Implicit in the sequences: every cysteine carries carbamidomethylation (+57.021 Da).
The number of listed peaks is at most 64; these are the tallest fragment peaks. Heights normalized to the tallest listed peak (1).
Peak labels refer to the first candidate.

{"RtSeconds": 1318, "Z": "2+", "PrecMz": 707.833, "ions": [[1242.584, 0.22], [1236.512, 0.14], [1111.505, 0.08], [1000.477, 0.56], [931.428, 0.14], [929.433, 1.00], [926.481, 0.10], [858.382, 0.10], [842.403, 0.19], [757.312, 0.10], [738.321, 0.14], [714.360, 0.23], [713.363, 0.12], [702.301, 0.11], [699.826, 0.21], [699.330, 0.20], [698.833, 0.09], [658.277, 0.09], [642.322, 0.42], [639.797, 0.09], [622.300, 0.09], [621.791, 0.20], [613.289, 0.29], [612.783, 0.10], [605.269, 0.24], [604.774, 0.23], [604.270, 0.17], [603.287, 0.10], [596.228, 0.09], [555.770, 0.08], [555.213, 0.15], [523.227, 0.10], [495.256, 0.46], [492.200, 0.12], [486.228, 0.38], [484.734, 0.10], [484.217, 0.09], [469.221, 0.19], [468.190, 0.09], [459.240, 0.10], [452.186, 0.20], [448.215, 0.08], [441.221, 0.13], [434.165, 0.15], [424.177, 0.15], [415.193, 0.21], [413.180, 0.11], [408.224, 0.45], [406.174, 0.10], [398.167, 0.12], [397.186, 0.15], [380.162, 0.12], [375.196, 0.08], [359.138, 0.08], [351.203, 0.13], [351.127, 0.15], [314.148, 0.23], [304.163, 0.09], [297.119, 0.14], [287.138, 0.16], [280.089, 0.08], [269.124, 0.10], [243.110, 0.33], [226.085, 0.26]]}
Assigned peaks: 351.20: y3, 408.22: y4, 495.26: y5, 642.32: y6, 713.36: y7, 842.40: y8, 929.43: y9, 1000.48: y10, 1242.58: y12, 621.79: y12++, 287.14: b3, 415.19: b4, 486.23: b5, 702.30: b7, 1111.51: y11-NH3, 555.77: y11-H2O++, 612.78: y12-H2O++, 269.12: b3-H2O, 397.19: b4-H2O, 398.17: b4-NH3, 698.83: precursor-H2O++, 699.33: precursor-NH3++, 243.11: internal NQ, 314.15: internal ANQ, 699.83: precursor-NH3++ isotope
Peptide candidates:
1. TANQASEAFSGFGK (99%)
Chemical formula: C61H91N17O22 | Calculated mass: 1413.6525 Da | Intensity explained: 55% | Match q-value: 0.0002 | Observed mass: 1413.651 Da | Residues whose order the peaks leave open: T1-A2, F12-K14

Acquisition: The sample derives from Ovis aries. Proteomic profiling of biodegradable small-diameter tissue-engineered vascular grafts explanted from the sheep carotid artery after long-term implantation, to find molecular signatures of graft remodelling or failure. Grafts are compared with intact contralateral carotid arteries from the same animals. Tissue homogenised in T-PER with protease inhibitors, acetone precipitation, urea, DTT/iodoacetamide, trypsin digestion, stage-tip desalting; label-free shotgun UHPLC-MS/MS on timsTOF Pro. Digestion enzyme: trypsin. The instrument was timsTOF Pro.